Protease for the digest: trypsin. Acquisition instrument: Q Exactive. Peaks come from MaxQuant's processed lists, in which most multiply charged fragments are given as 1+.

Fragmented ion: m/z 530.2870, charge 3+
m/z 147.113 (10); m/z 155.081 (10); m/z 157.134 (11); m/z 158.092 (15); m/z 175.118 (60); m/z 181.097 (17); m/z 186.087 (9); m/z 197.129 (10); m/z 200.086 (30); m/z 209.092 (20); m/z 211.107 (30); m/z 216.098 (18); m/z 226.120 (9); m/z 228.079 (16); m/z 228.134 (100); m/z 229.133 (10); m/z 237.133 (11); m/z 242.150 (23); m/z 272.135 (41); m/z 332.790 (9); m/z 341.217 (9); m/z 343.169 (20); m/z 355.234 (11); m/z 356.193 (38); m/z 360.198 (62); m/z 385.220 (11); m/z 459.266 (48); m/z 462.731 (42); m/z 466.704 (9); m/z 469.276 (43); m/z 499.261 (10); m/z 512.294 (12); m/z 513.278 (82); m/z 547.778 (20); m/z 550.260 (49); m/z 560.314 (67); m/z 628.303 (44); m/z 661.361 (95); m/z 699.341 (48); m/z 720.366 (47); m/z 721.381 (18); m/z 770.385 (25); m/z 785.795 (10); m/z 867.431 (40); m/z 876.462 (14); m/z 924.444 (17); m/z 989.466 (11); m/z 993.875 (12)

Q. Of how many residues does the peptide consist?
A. The peptide is 14 residues long.

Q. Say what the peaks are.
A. [(175.12, "y(1)+ +R"), (360.20, "y(3)+ +GQ"), (459.27, "y(4)+ +V"), (560.31, "y(5)+ +T"), (661.36, "y(6)+ +T"), (228.13, "b(2)+ +VQ"), (356.19, "b(3)+ +Q"), (469.28, "b(4)+ +L"), (158.09, "y(1)-NH3+"), (343.17, "y(3)-NH3+"), (211.11, "b(2)-NH3+"), (186.09, "GQ internal"), (216.10, "SQ internal"), (242.15, "QL internal"), (355.23, "QLI internal")]

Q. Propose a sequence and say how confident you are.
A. VQQLIMSQTTVGQR, confident, 99%

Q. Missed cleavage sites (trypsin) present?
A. Missed sites: 0.

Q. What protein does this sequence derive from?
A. Calcium uptake protein 1 homolog, mitochondrial (micu-1, Q95PZ2), residues 299 to 312.

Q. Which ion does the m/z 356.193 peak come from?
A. Assignment for m/z 356.193: b(3)+, i.e. the first 3 residues (VQQ), charge 1+.

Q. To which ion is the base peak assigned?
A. m/z 228.134 is identified as b(2)+, representing the first 2 residues (VQ), charge 1+.